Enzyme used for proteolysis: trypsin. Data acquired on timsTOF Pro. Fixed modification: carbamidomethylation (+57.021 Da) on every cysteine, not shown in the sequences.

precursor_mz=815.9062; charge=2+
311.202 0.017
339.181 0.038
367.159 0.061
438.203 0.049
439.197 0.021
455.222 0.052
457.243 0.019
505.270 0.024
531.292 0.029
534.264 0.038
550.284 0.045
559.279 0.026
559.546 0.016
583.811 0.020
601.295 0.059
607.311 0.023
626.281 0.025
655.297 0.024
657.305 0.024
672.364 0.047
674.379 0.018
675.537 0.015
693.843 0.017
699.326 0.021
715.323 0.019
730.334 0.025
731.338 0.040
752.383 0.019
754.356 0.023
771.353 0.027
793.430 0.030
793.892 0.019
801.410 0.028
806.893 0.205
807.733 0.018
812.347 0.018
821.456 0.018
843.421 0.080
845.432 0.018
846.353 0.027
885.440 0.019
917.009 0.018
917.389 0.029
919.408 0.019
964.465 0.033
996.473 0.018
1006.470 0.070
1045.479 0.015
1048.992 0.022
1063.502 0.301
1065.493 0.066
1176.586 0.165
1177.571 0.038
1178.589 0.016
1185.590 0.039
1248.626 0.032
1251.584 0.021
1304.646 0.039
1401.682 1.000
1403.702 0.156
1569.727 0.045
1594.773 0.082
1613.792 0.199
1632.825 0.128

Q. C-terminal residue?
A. K = lysine.

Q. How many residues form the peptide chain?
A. Residue count: 15.

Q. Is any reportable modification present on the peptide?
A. No, there is none to report.

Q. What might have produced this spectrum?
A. {"QTPGAIGYIEYGYAK": "99%"}

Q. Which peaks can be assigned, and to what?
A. y5 601.295; y6 730.334; y7 843.421; y9 1063.502; y10 1176.586; y12 1304.646; y13 1401.682; b5 455.222; b4-NH3 367.159; b7-H2O 607.311; p-H2O²⁺ 806.893